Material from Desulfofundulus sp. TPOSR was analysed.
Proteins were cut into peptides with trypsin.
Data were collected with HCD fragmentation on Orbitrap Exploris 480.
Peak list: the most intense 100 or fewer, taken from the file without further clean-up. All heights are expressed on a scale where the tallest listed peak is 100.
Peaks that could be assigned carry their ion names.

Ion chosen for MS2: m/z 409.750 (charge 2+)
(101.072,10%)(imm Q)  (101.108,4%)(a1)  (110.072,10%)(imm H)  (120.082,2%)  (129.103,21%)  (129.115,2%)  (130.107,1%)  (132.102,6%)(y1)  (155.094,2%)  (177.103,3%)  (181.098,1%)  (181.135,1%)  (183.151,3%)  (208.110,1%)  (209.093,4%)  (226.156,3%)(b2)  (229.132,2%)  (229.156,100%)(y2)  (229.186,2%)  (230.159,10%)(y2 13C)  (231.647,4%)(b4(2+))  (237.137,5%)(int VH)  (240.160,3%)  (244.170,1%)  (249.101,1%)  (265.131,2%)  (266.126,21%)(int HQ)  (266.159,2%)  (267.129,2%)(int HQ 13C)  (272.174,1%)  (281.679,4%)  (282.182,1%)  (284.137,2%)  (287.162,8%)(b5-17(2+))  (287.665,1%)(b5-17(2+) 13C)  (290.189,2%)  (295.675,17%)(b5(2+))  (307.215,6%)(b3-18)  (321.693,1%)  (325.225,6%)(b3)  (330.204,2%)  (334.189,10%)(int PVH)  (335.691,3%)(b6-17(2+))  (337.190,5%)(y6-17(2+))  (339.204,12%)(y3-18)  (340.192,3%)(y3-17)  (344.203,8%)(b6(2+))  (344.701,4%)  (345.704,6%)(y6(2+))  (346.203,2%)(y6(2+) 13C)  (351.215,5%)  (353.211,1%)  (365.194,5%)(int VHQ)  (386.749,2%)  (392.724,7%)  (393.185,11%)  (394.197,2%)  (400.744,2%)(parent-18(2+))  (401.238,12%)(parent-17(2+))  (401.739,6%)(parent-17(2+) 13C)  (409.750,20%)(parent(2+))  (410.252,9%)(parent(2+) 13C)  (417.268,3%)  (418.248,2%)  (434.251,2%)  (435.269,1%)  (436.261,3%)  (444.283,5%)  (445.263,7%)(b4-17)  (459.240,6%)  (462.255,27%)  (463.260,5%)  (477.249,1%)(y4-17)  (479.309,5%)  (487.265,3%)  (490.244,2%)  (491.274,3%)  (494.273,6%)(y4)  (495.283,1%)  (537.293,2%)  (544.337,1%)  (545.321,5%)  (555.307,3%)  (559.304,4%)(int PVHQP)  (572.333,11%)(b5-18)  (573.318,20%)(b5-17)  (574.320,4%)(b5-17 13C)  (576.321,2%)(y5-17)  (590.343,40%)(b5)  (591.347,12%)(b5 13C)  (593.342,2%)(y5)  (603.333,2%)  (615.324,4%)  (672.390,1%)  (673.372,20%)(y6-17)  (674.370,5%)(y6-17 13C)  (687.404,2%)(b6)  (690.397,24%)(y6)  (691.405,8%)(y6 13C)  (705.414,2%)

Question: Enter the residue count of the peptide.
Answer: It has 7 residues.

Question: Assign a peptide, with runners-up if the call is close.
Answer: KPVHQPL
Chance of being right: 98%
Other candidates: nothing close

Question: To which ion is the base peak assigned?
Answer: The peak at m/z 229.156 is y2: the last 2 residues (PL), charge 1+.